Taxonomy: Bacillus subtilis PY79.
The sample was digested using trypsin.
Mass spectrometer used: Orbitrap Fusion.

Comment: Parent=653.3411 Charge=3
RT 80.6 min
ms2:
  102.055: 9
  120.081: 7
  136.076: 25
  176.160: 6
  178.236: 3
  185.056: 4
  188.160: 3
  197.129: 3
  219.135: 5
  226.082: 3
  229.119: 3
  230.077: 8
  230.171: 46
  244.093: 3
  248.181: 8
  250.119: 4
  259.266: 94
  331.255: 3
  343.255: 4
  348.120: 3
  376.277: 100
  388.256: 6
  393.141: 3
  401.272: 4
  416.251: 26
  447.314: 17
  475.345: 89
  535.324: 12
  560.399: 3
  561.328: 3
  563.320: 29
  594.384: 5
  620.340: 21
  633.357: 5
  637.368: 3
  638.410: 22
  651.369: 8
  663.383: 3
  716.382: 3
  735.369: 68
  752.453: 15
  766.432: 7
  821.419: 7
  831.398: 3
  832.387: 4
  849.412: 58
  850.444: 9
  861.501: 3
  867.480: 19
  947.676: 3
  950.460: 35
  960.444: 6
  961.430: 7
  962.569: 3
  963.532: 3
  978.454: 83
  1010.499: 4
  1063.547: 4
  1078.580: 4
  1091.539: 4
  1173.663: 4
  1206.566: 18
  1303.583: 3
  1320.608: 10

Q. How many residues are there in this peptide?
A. It has 12 residues.

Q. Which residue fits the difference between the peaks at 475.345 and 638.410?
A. A difference of 163.065 is observed; it matches tyrosine (Y), residue mass 163.063.

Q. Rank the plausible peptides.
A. [TMT6plex]-WFGDNELN[Deamidated]NYVK[TMT6plex] [99%]

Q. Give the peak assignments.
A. 102.055 is Imm-E, 120.081 is Imm-F, 136.076 is Imm-Y, 226.082 is internal NE-H2O, 229.119 is internal LN[Deamidated], 230.077 is internal DN, 230.171 is whole tag, 244.093 is internal NE, 376.277 is y1, 388.256 is a1, 393.141 is internal N[Deamidated]NY, 416.251 is b1, 475.345 is y2, 535.324 is a2, 563.320 is b2, 620.340 is b3, 638.410 is y3, 735.369 is b4, 752.453 is y4, 821.419 is a5, 831.398 is b5-H2O, 832.387 is b5-NH3, 849.412 is b5, 867.480 is y5, 950.460 is a6, 960.444 is b6-H2O, 961.430 is b6-NH3, 963.532 is y6-NH3, 978.454 is b6, 1063.547 is a7, 1091.539 is b7, 1206.566 is b8, 1303.583 is b9-NH3, 1320.608 is b9

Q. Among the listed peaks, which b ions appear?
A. b1, b2, b3, b4, b5, b6, b7, b8 and b9.

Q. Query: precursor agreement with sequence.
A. The calculated m/z equals 653.3402; accordingly, the error equals +1.4 ppm.